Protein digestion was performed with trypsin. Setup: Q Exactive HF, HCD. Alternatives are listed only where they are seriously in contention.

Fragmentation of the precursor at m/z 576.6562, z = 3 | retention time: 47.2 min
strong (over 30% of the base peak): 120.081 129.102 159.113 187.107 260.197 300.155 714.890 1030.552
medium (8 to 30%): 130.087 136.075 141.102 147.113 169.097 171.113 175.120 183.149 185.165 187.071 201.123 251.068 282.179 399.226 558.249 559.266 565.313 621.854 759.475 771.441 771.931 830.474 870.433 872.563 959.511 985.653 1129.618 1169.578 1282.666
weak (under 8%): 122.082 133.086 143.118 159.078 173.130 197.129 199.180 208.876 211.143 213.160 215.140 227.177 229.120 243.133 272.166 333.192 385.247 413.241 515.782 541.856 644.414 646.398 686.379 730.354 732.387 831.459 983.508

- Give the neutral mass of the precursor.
  In daltons, 1726.947, from (m/z − 1.00728) × 3.

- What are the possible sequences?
  SVIGEIVAEADRLDIK, probability 99%

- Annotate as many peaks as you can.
  y1-H2O 129.102 | y1-NH3 130.087 | internal IG-CO 143.118 | y1 147.113 | internal GE-CO 159.078 | a2 159.113 | b2-H2O 169.097 | internal IG 171.113 | internal VI-CO 185.165 | internal GE 187.071 | b2 187.107 | internal LD-CO 201.123 | internal VI 213.160 | internal EI-CO 215.140 | internal LD 229.120 | internal EI 243.133 | y2 260.197 | b3-H2O 282.179 | internal IGE 300.155 | internal VIGE 399.226 | internal IGEI 413.241 | y9^2+ 515.782 | y10^2+ 565.313 | y11^2+ 621.854 | y5 644.414 | y12^2+ 686.379 | y13^2+ 714.890 | y14^2+ 771.441 | y7 830.474 | y8 959.511 | y9 1030.552 | y10 1129.618

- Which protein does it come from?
  Eukaryotic translation initiation factor 5 (pdam_00006488, A0A3M6THQ2, Pocillopora damicornis), residues 259 to 274.

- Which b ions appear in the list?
  b2.